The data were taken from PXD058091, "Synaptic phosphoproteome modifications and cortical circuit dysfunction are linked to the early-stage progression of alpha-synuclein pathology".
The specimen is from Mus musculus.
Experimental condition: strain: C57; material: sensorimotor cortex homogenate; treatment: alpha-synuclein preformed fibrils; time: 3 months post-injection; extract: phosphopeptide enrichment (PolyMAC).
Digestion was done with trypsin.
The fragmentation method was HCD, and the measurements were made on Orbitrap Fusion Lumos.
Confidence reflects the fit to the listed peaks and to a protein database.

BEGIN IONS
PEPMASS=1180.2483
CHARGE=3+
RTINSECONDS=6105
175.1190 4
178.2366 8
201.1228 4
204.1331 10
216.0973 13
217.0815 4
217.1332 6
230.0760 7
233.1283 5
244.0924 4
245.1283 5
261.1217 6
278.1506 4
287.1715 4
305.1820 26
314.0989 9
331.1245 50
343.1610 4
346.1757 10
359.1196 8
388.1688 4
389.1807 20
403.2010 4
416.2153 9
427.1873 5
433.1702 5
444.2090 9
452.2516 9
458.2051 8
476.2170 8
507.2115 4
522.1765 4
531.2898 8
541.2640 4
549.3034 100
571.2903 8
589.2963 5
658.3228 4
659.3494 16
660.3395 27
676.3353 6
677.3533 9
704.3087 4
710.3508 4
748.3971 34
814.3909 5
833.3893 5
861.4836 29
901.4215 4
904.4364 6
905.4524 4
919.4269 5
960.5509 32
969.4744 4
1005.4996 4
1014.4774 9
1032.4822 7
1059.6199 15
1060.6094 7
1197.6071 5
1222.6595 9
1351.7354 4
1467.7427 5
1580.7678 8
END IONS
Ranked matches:
1. SQDLPYQSLSIDTFSYLNDEYVVIAQPFTGK (0.99)
Monoisotopic mass: 3537.7191 Da
Backbone bonds with an ion: 17 of 30
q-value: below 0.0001
Source protein: Leucine-rich glioma-inactivated protein 1 (Lgi1, Q9JIA1)
Protein positions: 229-259
Species: Mus musculus
Observed mass: 3537.723 Da
Order not fixed by the main ion series: S1-Q2, Y6-S8, S10-L17, N18-D19, E20-Y21, G30-K31
Peak annotations: 201.1228 int(SL), 204.1331 y2, 216.0973 b2, 217.0815 int(DT), 217.1332 int(PF-CO), 230.0760 int(ND), 233.1283 int(PY-CO), 244.0924 int(QD), 245.1283 int(PF), 261.1217 int(PY), 287.1715 y3-H2O, 305.1820 y3, 314.0989 b3-NH3, 331.1245 b3, 343.1610 int(LND), 346.1757 int(PFT), 359.1196 int(NDE), 389.1807 int(PYQ), 416.2153 a4, 427.1873 b4-NH3, 444.2090 b4, 452.2516 y4, 476.2170 int(PYQS), 507.2115 int(DEYV), 531.2898 y5-H2O, 541.2640 b5, 549.3034 y5, 589.2963 int(PYQSL), 659.3494 y6-H2O, 660.3395 y6-NH3, 677.3533 y6, 748.3971 y7, 861.4836 y8, 901.4215 b8-H2O, 919.4269 b8, 960.5509 y9, 1014.4774 b9-H2O, 1032.4822 b9, 1059.6199 y10, 1351.7354 y12, 1580.7678 y14